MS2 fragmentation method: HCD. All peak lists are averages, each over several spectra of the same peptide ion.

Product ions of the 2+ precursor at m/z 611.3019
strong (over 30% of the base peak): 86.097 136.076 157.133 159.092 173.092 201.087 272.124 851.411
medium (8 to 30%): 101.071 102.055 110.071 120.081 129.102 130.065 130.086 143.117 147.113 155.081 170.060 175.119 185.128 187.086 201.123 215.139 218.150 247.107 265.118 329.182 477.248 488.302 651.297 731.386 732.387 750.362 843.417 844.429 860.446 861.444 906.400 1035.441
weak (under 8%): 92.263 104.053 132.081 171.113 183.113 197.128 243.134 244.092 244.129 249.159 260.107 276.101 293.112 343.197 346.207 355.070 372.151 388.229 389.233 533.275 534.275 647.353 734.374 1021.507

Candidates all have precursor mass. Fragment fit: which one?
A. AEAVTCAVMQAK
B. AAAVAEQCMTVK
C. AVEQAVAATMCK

A, AEAVTCAVMQAK. For the b and y ions, the match counts are 10 for A, 1 for B and 2 for C.

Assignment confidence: very high
Peak annotations: 147.113 -> y1; 218.150 -> y2; 346.207 -> y3; 477.248 -> y4; 647.353 -> y6; 750.362 -> y7; 851.411 -> y8; 1021.507 -> y10; 201.087 -> b2; 272.124 -> b3; 129.102 -> y1-18; 130.086 -> y1-17; 201.123 -> y2-17; 329.182 -> y3-17; 173.092 -> a2; 244.129 -> a3; 276.101 -> TCA internal; 101.071 -> immonium Q; 102.055 -> immonium E; 104.053 -> immonium M